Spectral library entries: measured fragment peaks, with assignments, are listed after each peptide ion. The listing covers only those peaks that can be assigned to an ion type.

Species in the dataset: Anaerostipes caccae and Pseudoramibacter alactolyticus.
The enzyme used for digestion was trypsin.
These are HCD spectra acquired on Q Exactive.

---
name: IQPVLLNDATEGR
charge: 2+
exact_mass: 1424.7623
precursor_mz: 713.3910
mass: [102.055, 158.092, 169.134, 175.119, 197.129, 213.162, 214.155, 225.123, 227.176, 232.141, 242.150, 310.212, 423.296, 462.229, 533.270, 592.818, 647.838, 648.293, 762.335, 875.426, 988.507, 1184.629]
int: [4, 3, 33, 5, 31, 2, 4, 15, 3, 6, 31, 19, 4, 4, 20, 26, 4, 6, 23, 25, 40, 100]
ann: ["imm. E", "y1-NH3", "PV-CO internal", "y1", "PV internal", "VL internal", "a2", "b2-NH3", "LL internal", "y2", "b2", "PVL internal", "PVLL internal", "y4", "y5", "y11^2", "y12-H2O^2", "y6", "y7", "y8", "y9", "y11"]
Certainty: 0.99